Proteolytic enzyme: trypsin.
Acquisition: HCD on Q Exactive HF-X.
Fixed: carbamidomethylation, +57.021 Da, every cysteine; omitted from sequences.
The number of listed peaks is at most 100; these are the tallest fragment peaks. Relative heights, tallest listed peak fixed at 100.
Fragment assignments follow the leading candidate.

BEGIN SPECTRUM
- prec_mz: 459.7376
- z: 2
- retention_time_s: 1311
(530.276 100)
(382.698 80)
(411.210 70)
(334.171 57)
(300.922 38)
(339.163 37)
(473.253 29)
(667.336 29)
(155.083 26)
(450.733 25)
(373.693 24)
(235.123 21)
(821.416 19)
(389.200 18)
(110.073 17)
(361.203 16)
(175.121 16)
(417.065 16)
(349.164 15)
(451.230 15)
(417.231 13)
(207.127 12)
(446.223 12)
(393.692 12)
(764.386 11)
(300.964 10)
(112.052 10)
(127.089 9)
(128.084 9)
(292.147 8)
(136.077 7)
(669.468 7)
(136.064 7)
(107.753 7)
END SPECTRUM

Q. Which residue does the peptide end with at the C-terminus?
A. R = arginine.

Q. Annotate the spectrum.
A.
175.121	y1 +R
473.253	y4 +PNS
530.276	y5 +G
667.336	y6 +H
334.171	y6++
764.386	y7 +P
382.698	y7++
821.416	y8 +G
411.210	y8++
155.083	b2 +PG
389.200	b4 +PH
446.223	b5 +G
373.693	y7-H2O++
127.089	a2
361.203	a4
450.733	precursor-H2O++
207.127	PH-CO internal
235.123	PH internal
292.147	GPH internal
349.164	GPHG internal
110.073	imm H

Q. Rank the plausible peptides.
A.
1. PGPHGPNSR: confident